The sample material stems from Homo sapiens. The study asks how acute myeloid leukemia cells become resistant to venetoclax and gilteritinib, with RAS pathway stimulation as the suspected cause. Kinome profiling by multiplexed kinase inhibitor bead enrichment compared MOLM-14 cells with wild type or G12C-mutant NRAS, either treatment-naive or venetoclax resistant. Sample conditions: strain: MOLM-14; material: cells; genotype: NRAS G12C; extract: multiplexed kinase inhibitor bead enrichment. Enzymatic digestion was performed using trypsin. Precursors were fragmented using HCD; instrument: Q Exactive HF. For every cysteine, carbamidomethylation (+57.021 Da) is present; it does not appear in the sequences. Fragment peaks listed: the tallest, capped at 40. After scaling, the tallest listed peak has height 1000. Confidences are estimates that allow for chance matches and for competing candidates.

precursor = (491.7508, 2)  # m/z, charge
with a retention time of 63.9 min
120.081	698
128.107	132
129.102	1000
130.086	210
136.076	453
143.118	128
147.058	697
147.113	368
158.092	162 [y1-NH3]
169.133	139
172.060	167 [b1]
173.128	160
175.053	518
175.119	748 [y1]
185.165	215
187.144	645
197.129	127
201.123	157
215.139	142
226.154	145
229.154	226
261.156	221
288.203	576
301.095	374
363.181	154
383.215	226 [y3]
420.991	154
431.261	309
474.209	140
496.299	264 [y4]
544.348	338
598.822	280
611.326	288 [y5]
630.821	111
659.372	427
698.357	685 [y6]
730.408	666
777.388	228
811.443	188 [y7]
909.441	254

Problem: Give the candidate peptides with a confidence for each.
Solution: [+42.0106]-ELSDIAHR
How sure: 0.85

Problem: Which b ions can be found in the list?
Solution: b1.

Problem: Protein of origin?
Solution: Fructose-bisphosphate aldolase A (ALDOA, P04075), residues 15 to 22.

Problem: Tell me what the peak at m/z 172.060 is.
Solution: Assignment for m/z 172.060: b1, i.e. the first residue (E), charge 1+.